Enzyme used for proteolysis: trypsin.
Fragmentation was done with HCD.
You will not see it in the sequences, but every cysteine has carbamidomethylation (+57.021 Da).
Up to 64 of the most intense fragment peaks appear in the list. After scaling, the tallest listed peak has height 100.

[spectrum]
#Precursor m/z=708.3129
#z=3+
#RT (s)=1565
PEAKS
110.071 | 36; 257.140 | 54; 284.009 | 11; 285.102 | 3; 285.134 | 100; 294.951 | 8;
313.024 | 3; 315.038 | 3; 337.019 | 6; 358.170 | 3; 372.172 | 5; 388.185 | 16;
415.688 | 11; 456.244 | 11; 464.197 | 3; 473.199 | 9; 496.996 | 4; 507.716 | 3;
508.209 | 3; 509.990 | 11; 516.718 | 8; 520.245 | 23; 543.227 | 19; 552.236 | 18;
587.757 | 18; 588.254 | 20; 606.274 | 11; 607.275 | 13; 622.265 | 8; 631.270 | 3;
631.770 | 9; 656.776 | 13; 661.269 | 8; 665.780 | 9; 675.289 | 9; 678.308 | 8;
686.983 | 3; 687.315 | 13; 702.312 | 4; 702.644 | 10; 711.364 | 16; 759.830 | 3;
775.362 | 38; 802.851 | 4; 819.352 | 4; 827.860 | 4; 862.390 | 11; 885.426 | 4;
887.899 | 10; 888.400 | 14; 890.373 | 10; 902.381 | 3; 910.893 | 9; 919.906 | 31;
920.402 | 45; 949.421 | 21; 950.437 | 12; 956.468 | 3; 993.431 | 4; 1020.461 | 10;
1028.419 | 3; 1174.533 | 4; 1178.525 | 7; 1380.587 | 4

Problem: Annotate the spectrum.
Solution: {"520.245": "y4", "607.275": "y5 +S", "678.308": "y6 +A", "775.362": "y7 +P", "388.185": "y7++", "862.390": "y8 +S", "949.421": "y9 +S", "1020.461": "y10 +A", "1178.525": "y12 +SA", "1380.587": "y14 +SD", "827.860": "y16++ +HH", "919.906": "y18++ +PS", "993.431": "y19++ +F", "285.134": "b2 +HF", "606.274": "b5 +PSH", "372.172": "b6++ +H", "415.688": "b7++ +S", "473.199": "b8++ +D", "516.718": "b9++ +S", "552.236": "b10++ +A", "587.757": "b11++ +A", "631.270": "b12++ +S", "456.244": "y4-CH4SO", "711.364": "y7-CH4SO", "885.426": "y9-CH4SO", "956.468": "y10-CH4SO", "819.352": "y16-NH3++", "887.899": "y18-CH4SO++", "910.893": "y18-H2O++", "464.197": "b8-H2O++", "507.716": "b9-H2O++", "543.227": "b10-H2O++", "622.265": "b12-H2O++", "665.780": "b13-H2O++", "257.140": "a2", "686.983": "prec-CH4SO+++", "702.312": "prec-H2O+++", "702.644": "prec-NH3+++", "661.269": "PSHHSD internal", "110.071": "immonium H", "588.254": "b11++ M+1", "888.400": "y18-CH4SO++ M+1", "920.402": "y18++ M+1"}

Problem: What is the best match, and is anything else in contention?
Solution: HFPSHHSDSAASSPASPM(ox)EK
Estimated confidence: 99%